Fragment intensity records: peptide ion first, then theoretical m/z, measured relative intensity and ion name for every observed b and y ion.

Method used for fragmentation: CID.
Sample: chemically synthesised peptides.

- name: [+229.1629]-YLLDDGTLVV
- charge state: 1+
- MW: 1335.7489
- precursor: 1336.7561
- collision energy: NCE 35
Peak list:
{393.23, 2.0} = b1,{506.32, 6.0} = b2,{619.40, 7.0} = b3,{734.43, 26.0} = b4
{831.45, 1.0} = y8,{849.46, 54.0} = b5,{906.48, 6.0} = b6,{1007.52, 25.0} = b7
{1120.61, 53.0} = b8,{1219.68, 100.0} = b9
$$$$

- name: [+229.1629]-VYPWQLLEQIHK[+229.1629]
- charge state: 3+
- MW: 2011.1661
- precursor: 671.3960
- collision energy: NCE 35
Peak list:
{257.17, 12.0} = y2(2+),{313.71, 5.0} = y3(2+),{329.24, 6.0} = b1,{376.28, 35.0} = y1
{377.74, 8.0} = y4(2+),{442.26, 4.0} = y5(2+),{492.30, 23.0} = b2,{498.81, 7.0} = y6(2+)
{513.33, 100.0} = y2,{555.35, 5.0} = y7(2+),{589.35, 3.0} = b3,{619.38, 2.0} = y8(2+)
{626.42, 26.0} = y3,{712.42, 2.0} = y9(2+),{754.48, 15.0} = y4,{760.94, 9.0} = y10(2+)
{775.43, 11.0} = b4,{818.96, 19.0} = b11(2+),{842.47, 14.0} = y11(2+),{883.52, 20.0} = y5
{903.49, 35.0} = b5,{996.60, 6.0} = y6,{1016.58, 26.0} = b6,{1109.69, 2.0} = y7
{1129.66, 11.0} = b7,{1258.70, 7.0} = b8,{1386.76, 4.0} = b9,{1499.85, 5.0} = b10
$$$$

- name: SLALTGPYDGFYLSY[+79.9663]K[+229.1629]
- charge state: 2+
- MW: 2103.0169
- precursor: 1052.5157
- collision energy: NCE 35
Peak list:
{376.28, 70.0} = y1,{385.24, 3.0} = b4,{486.29, 8.0} = b5,{543.31, 10.0} = b6
{619.31, 24.0} = y2,{640.37, 6.0} = b7,{651.30, 2.0} = y8(2+),{706.34, 64.0} = y3
{732.84, 3.0} = y9(2+),{781.36, 46.0} = y10(2+),{803.43, 16.0} = b8,{809.87, 65.0} = y11(2+)
{819.42, 60.0} = y4,{860.40, 100.0} = y12(2+),{916.94, 75.0} = y13(2+),{918.46, 32.0} = b9
{952.46, 59.0} = y14(2+),{975.48, 25.0} = b10,{982.48, 88.0} = y5,{1009.00, 21.0} = y15(2+)
{1122.55, 13.0} = b11,{1129.55, 25.0} = y6,{1186.57, 82.0} = y7,{1285.61, 9.0} = b12
{1301.60, 40.0} = y8,{1398.69, 12.0} = b13,{1464.66, 6.0} = y9,{1485.73, 15.0} = b14
{1561.72, 54.0} = y10,{1618.74, 58.0} = y11,{1719.79, 17.0} = y12,{1728.76, 28.0} = b15
{1832.87, 2.0} = y13
$$$$

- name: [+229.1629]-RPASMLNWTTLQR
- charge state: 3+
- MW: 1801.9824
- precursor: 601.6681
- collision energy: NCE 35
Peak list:
{175.12, 9.0} = y1,{193.64, 2.0} = b1(2+),{242.17, 2.0} = b2(2+),{277.68, 1.0} = b3(2+)
{303.18, 7.0} = y2,{321.20, 8.0} = b4(2+),{386.27, 33.0} = b1,{402.72, 3.0} = y6(2+)
{416.26, 17.0} = y3,{443.26, 40.0} = b6(2+),{459.74, 1.0} = y7(2+),{483.32, 5.0} = b2
{500.28, 73.0} = b7(2+),{516.29, 2.0} = y8(2+),{517.31, 57.0} = y4,{554.36, 6.0} = b3
{581.81, 17.0} = y9(2+),{593.32, 39.0} = b8(2+),{618.36, 100.0} = y5,{625.32, 11.0} = y10(2+)
{641.39, 6.0} = b4,{643.85, 42.0} = b9(2+),{660.84, 1.0} = y11(2+),{694.37, 48.0} = b10(2+)
{709.37, 3.0} = y12(2+),{750.91, 34.0} = b11(2+),{772.43, 18.0} = b5,{804.44, 58.0} = y6
{814.94, 57.0} = b12(2+),{885.52, 14.0} = b6,{918.48, 45.0} = y7,{999.56, 25.0} = b7
{1031.56, 9.0} = y8,{1162.60, 4.0} = y9,{1185.64, 3.0} = b8,{1249.64, 1.0} = y10
{1286.69, 1.0} = b9,{1417.73, 2.0} = y12
$$$$

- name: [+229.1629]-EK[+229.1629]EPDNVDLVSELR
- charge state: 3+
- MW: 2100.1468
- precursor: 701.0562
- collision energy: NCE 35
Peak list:
{288.20, 20.0} = y2,{359.21, 7.0} = b1,{423.26, 20.0} = b3(2+),{471.79, 2.0} = b4(2+)
{504.28, 3.0} = y4,{529.30, 100.0} = b5(2+),{586.32, 20.0} = b6(2+),{603.35, 4.0} = y5
{635.86, 12.0} = b7(2+),{693.35, 30.0} = y12(2+),{716.43, 24.0} = y6,{749.91, 30.0} = b9(2+)
{799.45, 23.0} = b10(2+),{831.46, 10.0} = y7,{842.96, 7.0} = b11(2+),{845.51, 5.0} = b3
{871.98, 7.0} = y13(2+),{907.48, 31.0} = b12(2+),{930.53, 3.0} = y8,{964.02, 7.0} = b13(2+)
{1044.57, 28.0} = y9,{1057.59, 2.0} = b5,{1256.65, 9.0} = y11
$$$$